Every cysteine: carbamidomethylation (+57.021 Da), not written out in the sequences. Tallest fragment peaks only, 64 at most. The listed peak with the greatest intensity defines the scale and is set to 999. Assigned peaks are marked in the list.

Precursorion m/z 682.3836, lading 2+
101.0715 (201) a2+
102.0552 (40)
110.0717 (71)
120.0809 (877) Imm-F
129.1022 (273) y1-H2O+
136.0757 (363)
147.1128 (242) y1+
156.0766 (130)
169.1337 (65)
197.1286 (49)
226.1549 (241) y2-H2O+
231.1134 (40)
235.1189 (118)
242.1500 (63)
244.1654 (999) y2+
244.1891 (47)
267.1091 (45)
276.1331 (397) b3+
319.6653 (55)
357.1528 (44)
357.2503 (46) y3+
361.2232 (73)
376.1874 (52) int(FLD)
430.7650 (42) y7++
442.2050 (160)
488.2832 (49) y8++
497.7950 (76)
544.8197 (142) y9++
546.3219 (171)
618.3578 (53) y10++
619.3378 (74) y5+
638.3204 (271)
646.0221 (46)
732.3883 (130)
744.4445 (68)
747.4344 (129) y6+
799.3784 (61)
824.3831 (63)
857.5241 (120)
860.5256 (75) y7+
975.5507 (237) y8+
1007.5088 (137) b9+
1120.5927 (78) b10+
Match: AGFLDLKDFLPK
Estimated confidence: 99%
Modified residues: none; Chemical formula: C66H102N14O17; Theoretical neutral mass: 1362.7547 Da; Precursor error: -1.5 ppm; Bonds covered: 9 of 11; Species: Homo sapiens

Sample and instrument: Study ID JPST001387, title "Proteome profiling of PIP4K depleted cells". The specimen is from Homo sapiens. Sample conditions: strain: U2OS; material: cells. Protease used: trypsin. Data acquired on Q Exactive.